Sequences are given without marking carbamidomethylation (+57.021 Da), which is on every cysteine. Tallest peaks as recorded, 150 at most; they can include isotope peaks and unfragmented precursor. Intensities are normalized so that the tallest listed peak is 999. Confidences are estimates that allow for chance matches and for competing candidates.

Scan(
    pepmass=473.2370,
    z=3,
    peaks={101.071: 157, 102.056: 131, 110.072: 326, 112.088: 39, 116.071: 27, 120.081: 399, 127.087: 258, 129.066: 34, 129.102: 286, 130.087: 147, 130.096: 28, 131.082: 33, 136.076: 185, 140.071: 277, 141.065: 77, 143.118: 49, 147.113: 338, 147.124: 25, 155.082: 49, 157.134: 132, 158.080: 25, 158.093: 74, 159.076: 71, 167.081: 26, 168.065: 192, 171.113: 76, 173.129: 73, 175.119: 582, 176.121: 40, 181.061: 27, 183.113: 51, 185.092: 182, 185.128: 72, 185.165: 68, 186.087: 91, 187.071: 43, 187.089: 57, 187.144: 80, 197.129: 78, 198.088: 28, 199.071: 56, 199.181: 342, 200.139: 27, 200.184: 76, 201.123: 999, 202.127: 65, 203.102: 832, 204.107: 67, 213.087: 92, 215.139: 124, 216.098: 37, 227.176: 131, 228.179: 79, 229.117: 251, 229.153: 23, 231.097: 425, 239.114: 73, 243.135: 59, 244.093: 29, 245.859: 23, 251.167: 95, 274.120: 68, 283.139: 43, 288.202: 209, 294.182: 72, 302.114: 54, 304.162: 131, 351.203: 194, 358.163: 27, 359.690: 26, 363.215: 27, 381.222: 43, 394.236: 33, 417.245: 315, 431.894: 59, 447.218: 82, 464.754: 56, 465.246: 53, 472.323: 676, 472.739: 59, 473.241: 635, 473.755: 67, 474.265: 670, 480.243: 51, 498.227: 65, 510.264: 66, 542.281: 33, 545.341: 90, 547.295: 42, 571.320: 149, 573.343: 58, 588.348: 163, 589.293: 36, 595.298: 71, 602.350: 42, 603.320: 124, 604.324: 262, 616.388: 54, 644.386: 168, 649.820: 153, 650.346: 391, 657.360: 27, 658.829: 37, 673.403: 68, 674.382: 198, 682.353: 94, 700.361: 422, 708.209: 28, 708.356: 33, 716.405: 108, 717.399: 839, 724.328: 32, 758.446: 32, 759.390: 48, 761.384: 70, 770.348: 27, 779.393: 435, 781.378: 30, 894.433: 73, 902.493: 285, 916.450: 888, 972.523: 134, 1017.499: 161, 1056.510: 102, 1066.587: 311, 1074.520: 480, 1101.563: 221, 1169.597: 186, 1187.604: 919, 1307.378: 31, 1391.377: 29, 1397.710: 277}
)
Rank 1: TELGTHEGLEGFK
Estimated confidence: 99%
Modifications: none | Molecular formula: C62H96N16O22 | Cleavages seen: 11 of 12 | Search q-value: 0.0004 | Neutral mass: 1416.689 Da
Peak labels: 102.056 immonium E | 110.072 immonium H | 120.081 immonium F | 129.102 y1-H2O | 130.087 y1-NH3 | 147.113 y1 | 203.102 a2 | 204.107 a2 isotope | 213.087 b2-H2O | 231.097 b2 | 294.182 y2 | 351.203 y3 | 480.243 y4 | 649.820 y12-H2O 2+ | 650.346 y6 | 658.829 y12 2+ | 761.384 y7-H2O | 779.393 y7 | 916.450 y8 | 1017.499 y9 | 1056.510 y10-H2O | 1074.520 y10 | 1169.597 y11-H2O | 1187.604 y11

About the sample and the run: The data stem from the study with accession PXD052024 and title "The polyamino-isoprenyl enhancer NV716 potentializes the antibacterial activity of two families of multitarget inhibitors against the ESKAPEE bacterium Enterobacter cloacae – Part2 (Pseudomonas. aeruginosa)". Biological source: Pseudomonas aeruginosa BWHPSA046. enzyme=trypsin. Spectra were acquired on Q Exactive Plus. Fragments with a clear isotope pattern were recalculated as singly charged ions.